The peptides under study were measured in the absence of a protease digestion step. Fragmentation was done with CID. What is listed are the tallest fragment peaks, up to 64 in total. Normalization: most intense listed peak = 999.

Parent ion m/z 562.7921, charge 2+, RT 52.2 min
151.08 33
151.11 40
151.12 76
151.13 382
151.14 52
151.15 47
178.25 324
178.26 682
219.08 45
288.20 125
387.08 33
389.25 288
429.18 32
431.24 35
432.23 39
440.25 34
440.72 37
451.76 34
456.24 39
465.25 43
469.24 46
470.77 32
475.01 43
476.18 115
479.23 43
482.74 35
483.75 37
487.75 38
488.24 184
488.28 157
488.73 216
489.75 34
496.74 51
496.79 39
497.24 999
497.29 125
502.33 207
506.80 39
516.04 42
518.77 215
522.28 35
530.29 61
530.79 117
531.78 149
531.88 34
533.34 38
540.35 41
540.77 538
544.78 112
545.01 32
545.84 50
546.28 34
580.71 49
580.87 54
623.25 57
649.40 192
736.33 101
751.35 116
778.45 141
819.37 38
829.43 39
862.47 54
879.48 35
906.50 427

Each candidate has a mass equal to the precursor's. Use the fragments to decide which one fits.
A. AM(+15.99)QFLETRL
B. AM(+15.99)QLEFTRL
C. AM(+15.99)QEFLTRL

The answer is C, AM(+15.99)QEFLTRL.

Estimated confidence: confident
Fragment annotation: b(2) (219.08), y(2) (288.20), y(3) (389.25), b(4) (476.18), b(8)-H2O++ (488.24), b(8)-NH3++ (488.73), b(8)++ (497.24), y(4) (502.33), precursor-CH4SO++ (530.79), b(5) (623.25), y(5) (649.40), b(6) (736.33), y(6) (778.45), b(7)-H2O (819.37), y(7) (906.50)